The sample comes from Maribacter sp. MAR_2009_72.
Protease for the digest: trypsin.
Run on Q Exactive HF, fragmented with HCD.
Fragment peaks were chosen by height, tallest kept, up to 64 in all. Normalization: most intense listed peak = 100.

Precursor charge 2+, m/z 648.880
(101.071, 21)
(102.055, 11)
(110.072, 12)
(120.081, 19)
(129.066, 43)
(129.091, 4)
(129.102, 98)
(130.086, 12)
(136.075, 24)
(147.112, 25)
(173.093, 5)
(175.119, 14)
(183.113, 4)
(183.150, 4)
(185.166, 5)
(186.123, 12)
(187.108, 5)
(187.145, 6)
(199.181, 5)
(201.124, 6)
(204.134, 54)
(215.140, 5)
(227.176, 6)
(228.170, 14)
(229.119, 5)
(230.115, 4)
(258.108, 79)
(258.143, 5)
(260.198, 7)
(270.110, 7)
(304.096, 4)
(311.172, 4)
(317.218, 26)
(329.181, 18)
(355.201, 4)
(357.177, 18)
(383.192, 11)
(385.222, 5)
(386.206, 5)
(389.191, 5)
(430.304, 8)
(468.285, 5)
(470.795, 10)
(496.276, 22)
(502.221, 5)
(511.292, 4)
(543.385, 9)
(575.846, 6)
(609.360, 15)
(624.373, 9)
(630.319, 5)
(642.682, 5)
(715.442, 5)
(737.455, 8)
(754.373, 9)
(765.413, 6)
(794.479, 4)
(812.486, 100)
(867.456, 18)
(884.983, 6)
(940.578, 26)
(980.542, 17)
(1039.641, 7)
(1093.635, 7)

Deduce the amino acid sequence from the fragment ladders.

The precursor ion at m/z 648.880 carries charge 2+, so its neutral mass is 1295.745 Da.

y series | from C-terminus | start H2O + H+ (19.018):
y1 147.112: +128.094 = K
y2 204.134: +57.022 = G
y3 317.218: +113.084 = L/I
y4 430.304: +113.086 = L/I
y5 543.385: +113.081 = L/I
y7 715.442: +172.057 = a gap, perhaps D + G
y8 812.486: +97.044 = P
y9 940.578: +128.092 = K
y10 1039.641: +99.063 = V
Last y ion to MH+: 257.11 = a gap, perhaps A + W, or E + Q

With a proton (1.007) as the starting point, the b ladder from the N-terminus reads:
b(n) 129.066: +128.059 = a gap, perhaps Q, or A + G
b(n) 258.108: +129.042 = E
b(n) 357.177: +99.069 = V
b(n) 754.373: +397.196 = unidentified residues
b(n) 867.456: +113.083 = L/I
b(n) 980.542: +113.086 = L/I
b(n) 1093.635: +113.093 = L/I
Subtract the last b ion from the whole peptide (MH+, less water): 185.11 = a gap, perhaps G + K

What the steps support is [128.059 Da]EVKP[172.057 Da]LLLGK; they leave the rest open. Any L could be I.

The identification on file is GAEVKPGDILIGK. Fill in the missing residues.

128.059 Da is GA, whose residues add up to 128.059.
172.057 Da is GD, whose residues add up to 172.048.
Calculated mass 1295.745 Da; observed 1295.745 Da.

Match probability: 0.99
Peak assignments: a2 = 101.071; immonium E = 102.055; b2 = 129.066; y1-18 = 129.102; y1-17 = 130.086; y1 = 147.112; y2-18 = 186.123; y2-17 = 187.108; internal IL-28 = 199.181; internal EV-28 = 201.124; y2 = 204.134; internal IL = 227.176; internal VK = 228.170; internal EV = 229.119; a3 = 230.115; b3 = 258.108; internal PGD = 270.110; b7-18^2 = 311.172; y3 = 317.218; a4 = 329.181; b4 = 357.177; internal PGDI = 383.192; y4 = 430.304; y9^2 = 470.795; internal PGDIL = 496.276; y5 = 543.385; y11-18^2 = 575.846; internal PGDILI = 609.360; y7 = 715.442; b8 = 754.373; y8-18 = 794.479; y8 = 812.486; b9 = 867.456; y9 = 940.578; b10 = 980.542; y10 = 1039.641; b11 = 1093.635